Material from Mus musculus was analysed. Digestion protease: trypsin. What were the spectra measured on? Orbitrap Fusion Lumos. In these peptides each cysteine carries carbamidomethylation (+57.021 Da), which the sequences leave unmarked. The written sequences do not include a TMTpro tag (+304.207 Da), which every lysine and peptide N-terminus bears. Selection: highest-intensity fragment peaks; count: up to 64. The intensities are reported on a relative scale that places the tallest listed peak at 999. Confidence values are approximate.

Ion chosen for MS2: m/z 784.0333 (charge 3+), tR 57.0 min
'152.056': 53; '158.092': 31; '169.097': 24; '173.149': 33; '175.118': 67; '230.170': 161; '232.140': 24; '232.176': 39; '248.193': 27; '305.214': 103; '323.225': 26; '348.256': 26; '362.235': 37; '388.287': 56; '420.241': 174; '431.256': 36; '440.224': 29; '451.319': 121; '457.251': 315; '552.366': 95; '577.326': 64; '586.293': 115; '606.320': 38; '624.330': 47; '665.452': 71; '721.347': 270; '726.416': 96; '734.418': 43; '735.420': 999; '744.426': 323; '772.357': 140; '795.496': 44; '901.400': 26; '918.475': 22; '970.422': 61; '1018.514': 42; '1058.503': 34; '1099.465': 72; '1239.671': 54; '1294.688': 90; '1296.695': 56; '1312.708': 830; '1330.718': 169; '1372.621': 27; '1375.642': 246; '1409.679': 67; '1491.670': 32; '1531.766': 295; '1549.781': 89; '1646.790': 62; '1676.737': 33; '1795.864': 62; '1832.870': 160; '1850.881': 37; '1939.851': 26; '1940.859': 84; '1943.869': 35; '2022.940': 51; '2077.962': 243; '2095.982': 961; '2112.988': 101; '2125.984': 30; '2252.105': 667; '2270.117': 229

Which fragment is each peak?
175.118 y1, 232.140 y2, 457.251 y5, 586.293 y6, 772.357 y8, 901.400 y9, 420.241 b1, 606.320 b2, 721.347 b3, 577.326 b4^2, 158.092 y1-17, 440.224 y5-17, 970.422 y10-98, 1099.465 y11-98, 1531.766 y12-98, 1646.790 y13-98, 1832.870 y14-98, 1795.864 b10-98, 734.418 int(WDK), 305.214 cleaved tag

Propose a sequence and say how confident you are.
{"DWDKES[Phospho]EGEEPAGGR": "confident"}

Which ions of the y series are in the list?
y1, y2, y5, y6, y8 and y9.

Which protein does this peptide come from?
RRP15-like protein (Rrp15, Q9CYX7), residues 260 to 274.

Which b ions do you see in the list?
b1, b2, b3 and b4.